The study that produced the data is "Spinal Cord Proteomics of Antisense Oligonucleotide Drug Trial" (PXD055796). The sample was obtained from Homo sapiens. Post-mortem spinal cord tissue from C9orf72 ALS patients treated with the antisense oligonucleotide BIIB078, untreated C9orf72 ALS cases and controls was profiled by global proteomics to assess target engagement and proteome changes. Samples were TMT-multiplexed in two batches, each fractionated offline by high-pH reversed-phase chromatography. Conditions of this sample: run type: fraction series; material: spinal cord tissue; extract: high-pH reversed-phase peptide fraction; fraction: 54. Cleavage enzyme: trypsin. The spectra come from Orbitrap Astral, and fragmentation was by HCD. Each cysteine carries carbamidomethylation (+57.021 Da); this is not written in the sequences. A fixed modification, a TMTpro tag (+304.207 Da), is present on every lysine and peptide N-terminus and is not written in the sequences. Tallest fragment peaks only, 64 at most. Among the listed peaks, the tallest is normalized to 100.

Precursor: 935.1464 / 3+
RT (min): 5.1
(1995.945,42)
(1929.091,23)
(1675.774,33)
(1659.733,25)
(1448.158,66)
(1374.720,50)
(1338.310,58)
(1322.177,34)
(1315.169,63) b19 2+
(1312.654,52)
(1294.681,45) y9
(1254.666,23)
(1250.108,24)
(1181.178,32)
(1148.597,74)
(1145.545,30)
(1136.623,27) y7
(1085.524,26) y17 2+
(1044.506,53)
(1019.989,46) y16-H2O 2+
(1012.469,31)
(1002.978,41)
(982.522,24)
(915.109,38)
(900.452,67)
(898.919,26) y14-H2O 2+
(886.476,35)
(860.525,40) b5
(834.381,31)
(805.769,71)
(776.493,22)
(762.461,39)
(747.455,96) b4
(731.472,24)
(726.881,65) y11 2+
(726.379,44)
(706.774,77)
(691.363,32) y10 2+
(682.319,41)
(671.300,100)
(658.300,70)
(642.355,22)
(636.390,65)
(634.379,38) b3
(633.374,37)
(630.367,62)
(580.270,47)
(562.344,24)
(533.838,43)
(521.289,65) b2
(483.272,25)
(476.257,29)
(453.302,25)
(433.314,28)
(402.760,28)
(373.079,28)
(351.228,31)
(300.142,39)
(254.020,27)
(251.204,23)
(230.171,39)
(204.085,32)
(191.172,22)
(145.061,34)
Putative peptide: SELIIESCDASSASEESPKR, fairly confident
Molecular formula: C104[13C]14H197N27[15N]4O44S; Error: -1.0 ppm; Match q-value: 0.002; From protein: Reticulon-1 (RTN1, Q16799); Precursor neutral mass: 2802.417 Da; Termini: one end was not made by the enzyme; Residues whose order the peaks leave open: S1-E2, E6-D9, S12-A13, S14-K19